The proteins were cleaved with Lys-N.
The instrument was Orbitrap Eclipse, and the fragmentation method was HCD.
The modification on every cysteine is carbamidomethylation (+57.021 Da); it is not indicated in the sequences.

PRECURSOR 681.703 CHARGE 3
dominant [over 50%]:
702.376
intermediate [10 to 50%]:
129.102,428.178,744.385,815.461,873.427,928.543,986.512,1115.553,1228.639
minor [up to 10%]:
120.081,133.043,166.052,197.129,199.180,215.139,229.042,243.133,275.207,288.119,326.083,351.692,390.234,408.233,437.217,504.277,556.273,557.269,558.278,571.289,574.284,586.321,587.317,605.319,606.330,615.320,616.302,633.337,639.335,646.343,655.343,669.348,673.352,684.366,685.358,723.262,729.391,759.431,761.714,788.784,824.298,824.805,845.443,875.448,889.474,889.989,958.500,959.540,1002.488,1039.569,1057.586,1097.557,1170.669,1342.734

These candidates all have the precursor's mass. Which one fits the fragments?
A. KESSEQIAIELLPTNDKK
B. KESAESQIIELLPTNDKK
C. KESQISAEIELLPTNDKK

It's C: KESQISAEIELLPTNDKK. The b and y ion matches total 17 for A, 17 for B and 21 for C.

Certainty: very strong
Ion assignments: 702.38 is y6; 873.43 is b8; 1115.55 is b10; 129.10 is y1-H2O; 815.46 is y7; 1228.64 is b11; 986.51 is b9; 928.54 is y8; 428.18 is PTND internal; 744.39 is b7; 1057.59 is y9; 351.69 is y6++; 275.21 is y2; 556.27 is PTNDK internal; 243.13 is EI internal; 684.37 is y6-H2O; 437.22 is b8++; 586.32 is b5; 605.32 is y5; 558.28 is b10++; 673.35 is b6; 504.28 is y4; 587.32 is y5-H2O; 215.14 is EI-CO internal; 288.12 is SAE internal; 1170.67 is y10; 408.23 is y7++; 390.23 is y3; 1039.57 is y9-H2O; 729.39 is y13++; 655.34 is b6-H2O